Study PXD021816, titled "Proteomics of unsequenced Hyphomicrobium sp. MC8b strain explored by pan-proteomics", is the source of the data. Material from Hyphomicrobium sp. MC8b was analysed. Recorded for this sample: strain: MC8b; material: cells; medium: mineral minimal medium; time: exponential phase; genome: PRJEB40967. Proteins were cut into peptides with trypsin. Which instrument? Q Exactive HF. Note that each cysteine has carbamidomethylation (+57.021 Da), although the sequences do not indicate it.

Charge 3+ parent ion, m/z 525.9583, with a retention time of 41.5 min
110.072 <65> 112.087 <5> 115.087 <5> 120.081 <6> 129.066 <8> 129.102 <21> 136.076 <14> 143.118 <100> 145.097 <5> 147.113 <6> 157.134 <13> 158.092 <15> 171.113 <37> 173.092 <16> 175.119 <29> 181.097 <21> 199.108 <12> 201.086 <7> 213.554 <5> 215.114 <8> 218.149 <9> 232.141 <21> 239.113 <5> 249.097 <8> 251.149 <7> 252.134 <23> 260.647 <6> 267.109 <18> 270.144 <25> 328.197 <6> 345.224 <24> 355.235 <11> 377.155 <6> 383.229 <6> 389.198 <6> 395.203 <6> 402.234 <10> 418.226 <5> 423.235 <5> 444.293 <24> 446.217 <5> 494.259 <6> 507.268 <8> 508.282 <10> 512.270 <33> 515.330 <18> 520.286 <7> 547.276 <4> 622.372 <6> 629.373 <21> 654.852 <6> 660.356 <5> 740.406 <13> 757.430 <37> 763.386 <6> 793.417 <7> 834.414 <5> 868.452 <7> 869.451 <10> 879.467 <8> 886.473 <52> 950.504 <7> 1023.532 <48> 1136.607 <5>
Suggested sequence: GIPTAIHEQNAVLGR (0.99)
Modifications: none
Calculated monoisotopic mass: 1574.8529 Da
Intensity explained: 76%
Cleavages seen: 12 of 14
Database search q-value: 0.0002
Peak identities: y1 = 175.119; y2 = 232.141; y3 = 345.224; y4 = 444.293; y5 = 515.330; y6 = 629.373; y7 = 757.430; y8 = 886.473; y9 = 1023.532; y9++ = 512.270; y10 = 1136.607; y12++ = 654.852; b2 = 171.113; y1-NH3 = 158.092; y2-NH3 = 215.114; y3-NH3 = 328.197; y7-NH3 = 740.406; y8-NH3 = 869.451; a2 = 143.118; precursor-NH3+++ = 520.286; TA-CO internal = 145.097; TA internal = 173.092; PT-H2O internal = 181.097; PT internal = 199.108; HE-CO internal = 239.113; HE-H2O internal = 249.097; IH internal = 251.149; PTA-H2O internal = 252.134; HE internal = 267.109; PTA internal = 270.144; IPTA internal = 383.229; TAIH internal = 423.235; immonium H = 110.072; immonium R-NH3 = 112.087